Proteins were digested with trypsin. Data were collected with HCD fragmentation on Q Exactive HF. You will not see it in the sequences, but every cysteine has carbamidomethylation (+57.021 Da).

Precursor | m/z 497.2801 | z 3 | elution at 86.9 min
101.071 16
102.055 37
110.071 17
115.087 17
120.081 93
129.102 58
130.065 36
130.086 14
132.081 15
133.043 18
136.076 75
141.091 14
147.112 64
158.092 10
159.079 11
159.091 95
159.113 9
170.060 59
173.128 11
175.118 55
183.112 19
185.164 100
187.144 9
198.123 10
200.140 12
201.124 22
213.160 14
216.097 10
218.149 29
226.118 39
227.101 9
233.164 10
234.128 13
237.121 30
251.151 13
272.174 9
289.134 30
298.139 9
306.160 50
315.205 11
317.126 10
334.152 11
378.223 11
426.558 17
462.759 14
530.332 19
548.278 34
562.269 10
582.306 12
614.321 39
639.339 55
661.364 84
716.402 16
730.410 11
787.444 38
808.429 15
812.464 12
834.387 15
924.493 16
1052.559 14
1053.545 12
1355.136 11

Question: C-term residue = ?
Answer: Arginine, R.

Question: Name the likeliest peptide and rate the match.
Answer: IVPQQHAWILER, very high

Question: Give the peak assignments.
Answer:
185.164 a2
159.091 immonium W
639.339 y10++
175.118 y1
787.444 y6
102.055 immonium E
530.332 y4
110.071 immonium H
924.493 y7
101.071 immonium Q
716.402 y5
1052.559 y8
462.759 y7++
213.160 b2
582.306 y9-NH3++
562.269 internal PQQHA
158.092 y1-NH3

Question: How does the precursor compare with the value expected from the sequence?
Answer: The error is -1.1 ppm, given a calculated m/z of 497.2807.

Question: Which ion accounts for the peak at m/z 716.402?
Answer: The ion at m/z 716.402 is y5, corresponding to the last 5 residues (WILER), charge 1+.